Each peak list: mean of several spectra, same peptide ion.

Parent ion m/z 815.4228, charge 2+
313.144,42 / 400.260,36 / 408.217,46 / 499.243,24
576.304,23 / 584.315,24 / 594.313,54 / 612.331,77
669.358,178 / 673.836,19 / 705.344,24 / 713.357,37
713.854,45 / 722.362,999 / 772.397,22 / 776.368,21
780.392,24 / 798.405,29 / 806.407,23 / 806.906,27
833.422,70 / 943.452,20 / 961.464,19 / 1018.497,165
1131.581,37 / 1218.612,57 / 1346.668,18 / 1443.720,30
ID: SVPQSIWYGPDRPK, probability 0.99
PTMs: none | Chemical formula: C75H112N20O21 | Monoisotopic mass: 1628.8311 Da | Bond coverage: 9 of 13 | Order not fixed by the main ion series: S1-V2, P10-D11, R12-K14
Peak annotations:
y3	400.260
y6	669.358
y9	1131.581
y10	1218.612
y11	1346.668
y11^2	673.836
y12	1443.720
y12^2	722.362
b5	499.243
b6	612.331
b7	798.405
b8	961.464
b9	1018.497
y12-H2O^2	713.357
y12-NH3^2	713.854
b6-H2O	594.313
b7-H2O	780.392
b8-H2O	943.452
precursor-H2O^2	806.407
precursor-NH3^2	806.906
PQS internal	313.144

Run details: Species sampled: Zea mays. Fragmentation = CID.